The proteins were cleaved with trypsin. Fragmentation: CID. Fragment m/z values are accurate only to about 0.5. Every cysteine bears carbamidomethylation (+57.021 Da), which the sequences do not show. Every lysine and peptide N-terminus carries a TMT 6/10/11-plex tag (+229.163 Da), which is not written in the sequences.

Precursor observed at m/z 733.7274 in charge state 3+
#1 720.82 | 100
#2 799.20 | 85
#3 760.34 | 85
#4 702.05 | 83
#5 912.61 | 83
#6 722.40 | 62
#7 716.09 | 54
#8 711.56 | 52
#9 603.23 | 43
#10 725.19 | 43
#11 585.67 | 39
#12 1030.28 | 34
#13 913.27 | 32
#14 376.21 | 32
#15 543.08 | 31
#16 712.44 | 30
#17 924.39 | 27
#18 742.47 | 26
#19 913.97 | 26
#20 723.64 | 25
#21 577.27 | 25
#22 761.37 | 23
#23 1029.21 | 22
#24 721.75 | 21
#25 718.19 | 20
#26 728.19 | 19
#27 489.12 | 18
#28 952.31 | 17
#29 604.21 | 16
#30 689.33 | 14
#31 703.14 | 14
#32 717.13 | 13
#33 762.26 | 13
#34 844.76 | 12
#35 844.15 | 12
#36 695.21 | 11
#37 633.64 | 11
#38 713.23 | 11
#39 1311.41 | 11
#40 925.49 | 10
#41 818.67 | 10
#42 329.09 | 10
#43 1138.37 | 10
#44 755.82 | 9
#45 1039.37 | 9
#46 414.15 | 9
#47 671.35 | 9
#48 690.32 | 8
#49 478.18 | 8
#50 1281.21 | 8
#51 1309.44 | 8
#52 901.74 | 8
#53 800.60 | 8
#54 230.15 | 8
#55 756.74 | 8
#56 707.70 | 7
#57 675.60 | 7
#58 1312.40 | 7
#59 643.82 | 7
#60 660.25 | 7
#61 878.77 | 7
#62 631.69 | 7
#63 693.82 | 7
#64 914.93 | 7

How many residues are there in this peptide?
16 residues long.

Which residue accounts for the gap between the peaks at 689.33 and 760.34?
For a gap of 71.01, the match is alanine (A), with residue mass 71.04.

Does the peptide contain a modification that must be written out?
No, none to report.

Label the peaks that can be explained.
{"720.82": "y11++", "799.20": "b13++", "760.34": "b5", "912.61": "b15++", "716.09": "y4", "603.23": "y3", "585.67": "y8++", "376.21": "y1", "543.08": "b3-NH3", "742.47": "b12++", "761.37": "b5 13C", "1029.21": "b8", "489.12": "y2", "604.21": "y3 13C", "689.33": "b4", "717.13": "y4 13C", "844.15": "y5", "755.82": "y12++", "690.32": "b4 13C", "643.82": "y9++"}

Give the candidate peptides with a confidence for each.
SQDEAPGDPTQQLNLK
Confidence: 99%

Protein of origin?
Fermitin family homolog 3 (Fermt3, Q8K1B8, Mus musculus), residues 386 to 401.

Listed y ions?
y1, y2, y3, y4, y5, y8, y9, y11 and y12.

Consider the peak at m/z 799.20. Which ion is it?
m/z 799.20 is labelled b13++, which refers to the first 13 residues (SQDEAPGDPTQQL), charge 2+.

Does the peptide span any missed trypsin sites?
It has none.